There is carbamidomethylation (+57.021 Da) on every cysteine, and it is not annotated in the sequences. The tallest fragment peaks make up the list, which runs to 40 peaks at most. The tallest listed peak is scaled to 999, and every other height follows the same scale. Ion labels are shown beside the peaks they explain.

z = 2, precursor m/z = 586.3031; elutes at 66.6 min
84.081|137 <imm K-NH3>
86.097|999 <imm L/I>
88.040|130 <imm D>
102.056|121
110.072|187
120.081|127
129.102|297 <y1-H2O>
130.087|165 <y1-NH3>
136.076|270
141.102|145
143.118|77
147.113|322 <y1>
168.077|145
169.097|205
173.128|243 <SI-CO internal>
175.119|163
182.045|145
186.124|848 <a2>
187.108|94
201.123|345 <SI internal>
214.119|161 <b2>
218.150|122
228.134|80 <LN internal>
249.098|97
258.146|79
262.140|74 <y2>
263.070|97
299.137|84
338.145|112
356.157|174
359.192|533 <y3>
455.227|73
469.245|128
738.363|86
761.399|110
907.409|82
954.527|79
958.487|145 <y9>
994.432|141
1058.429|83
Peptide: NVGDLNSIPDK - probable
Chemical formula: C49H82N14O19; Mass error: +3.1 ppm; Bonds covered: 4 of 10

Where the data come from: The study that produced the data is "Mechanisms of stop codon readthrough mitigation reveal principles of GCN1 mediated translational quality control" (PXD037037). Species listed for the study: Caenorhabditis elegans and Homo sapiens. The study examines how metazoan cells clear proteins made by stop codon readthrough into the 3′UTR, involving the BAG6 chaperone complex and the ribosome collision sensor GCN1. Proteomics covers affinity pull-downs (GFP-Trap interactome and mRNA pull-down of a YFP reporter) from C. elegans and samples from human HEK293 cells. Peptides were generated by digestion with trypsin. Run on Q Exactive HF, fragmented with HCD.